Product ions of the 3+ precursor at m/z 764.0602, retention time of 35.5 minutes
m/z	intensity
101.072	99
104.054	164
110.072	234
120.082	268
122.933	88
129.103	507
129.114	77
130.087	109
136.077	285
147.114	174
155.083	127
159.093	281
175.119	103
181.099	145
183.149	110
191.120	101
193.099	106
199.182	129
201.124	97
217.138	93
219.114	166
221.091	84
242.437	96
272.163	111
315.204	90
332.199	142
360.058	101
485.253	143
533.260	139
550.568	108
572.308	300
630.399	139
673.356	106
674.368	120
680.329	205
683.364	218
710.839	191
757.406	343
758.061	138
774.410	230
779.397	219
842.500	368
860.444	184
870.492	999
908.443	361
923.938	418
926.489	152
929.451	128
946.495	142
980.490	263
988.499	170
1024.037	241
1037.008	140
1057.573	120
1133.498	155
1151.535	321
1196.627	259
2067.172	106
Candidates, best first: {"LVMREAGIPTAGWEVFEDAAK": "99%"}
Monoisotopic mass: 2289.1464 Da
Mass error: +5.4 ppm
Bonds covered: 9 of 20
Protein: Phosphoribosylamine--glycine ligase (purD, A0A8S0WN31)
Residues: 108-128
Precursor neutral mass: 2289.159 Da
Annotation:
104.05: immonium M
120.08: immonium F
129.10: y1-18
129.11: immonium R
130.09: y1-17
147.11: y1
159.09: immonium W
201.12: y2-17
272.16: y3-17
533.26: y5
680.33: y6
683.36: b6-17
710.84: y13^2
757.41: b7
758.06: p-18^3
779.40: y7
842.50: a8
870.49: b8
908.44: y8
1037.01: b19^2
1151.54: y10
Probably mixed in: TGLAEMLKGGVIMDVTTPEQAK, 3+, precursor 763.73. Ions: y5 572.31, y6 673.36, y9 988.50, b11 1057.57

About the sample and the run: Sample species: Acididesulfobacillus acetoxydans. Conditions of this sample: strain: DSM 29876; material: cells; medium: anoxic basal medium with glycerol and yeast extract; time: mid-exponential phase; treatment: nitrate as electron acceptor (20 mM nitrate). The enzyme used for digestion was trypsin. Instrument: Orbitrap Exploris 480; fragmentation: HCD.